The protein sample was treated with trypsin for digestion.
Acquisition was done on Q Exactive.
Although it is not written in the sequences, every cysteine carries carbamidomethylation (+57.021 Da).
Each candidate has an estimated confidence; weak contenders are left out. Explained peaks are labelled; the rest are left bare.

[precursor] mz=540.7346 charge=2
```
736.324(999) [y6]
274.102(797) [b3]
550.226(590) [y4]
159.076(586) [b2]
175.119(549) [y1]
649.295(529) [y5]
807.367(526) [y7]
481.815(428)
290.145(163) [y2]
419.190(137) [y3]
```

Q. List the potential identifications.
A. TGDASVMEDR [near certain]

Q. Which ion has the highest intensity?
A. The ion y6 accounts for m/z 736.324: the last 6 residues (SVMEDR), charge 1+.

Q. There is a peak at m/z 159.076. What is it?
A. The signal at m/z 159.076 is annotated b2: the first 2 residues (TG), charge 1+.